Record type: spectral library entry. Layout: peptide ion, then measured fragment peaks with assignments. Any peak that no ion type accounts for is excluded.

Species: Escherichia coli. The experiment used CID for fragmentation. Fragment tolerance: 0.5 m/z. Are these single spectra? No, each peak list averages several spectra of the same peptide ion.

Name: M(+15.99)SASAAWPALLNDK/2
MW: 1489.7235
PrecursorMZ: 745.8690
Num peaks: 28
306.20 29 b3
376.30 53 y3
446.20 38 b5-H2O
471.20 31 y4-H2O
489.30 93 y4
517.10 99 b6-H2O
535.30 57 b6
602.40 39 y5
673.40 34 y6
693.30 40 a7
703.30 283 b7-H2O
721.30 81 b7
770.40 999 y7
771.40 320 y7 13C
938.60 32 y8-H2O
956.50 522 y8
957.50 207 y8 13C
984.50 28 b10-H2O
1002.40 58 b10
1003.30 36 b10 13C
1027.50 293 y9
1028.50 109 y9 13C
1098.50 129 y10
1099.60 60 y10 13C
1115.50 42 b11
1185.50 176 y11
1186.50 89 y11 13C
1256.50 37 y12
Confidence: 99%

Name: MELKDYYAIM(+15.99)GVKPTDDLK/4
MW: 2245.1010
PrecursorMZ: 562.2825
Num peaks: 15
260.20 201 y2
411.50 66 y11^3
458.40 254 y8^2
472.10 86 b7^2 or y4-H2O
486.70 178 y9^2
489.70 68 y13^3
616.90 440 y11^2
652.40 623 y12^2
663.00 999 b17^3 or y17^3
688.30 65 y6
705.80 645 y18^3
733.90 162 y13^2
873.00 118 y15^2
1014.30 155 b8
1127.40 75 b9
Confidence: 99%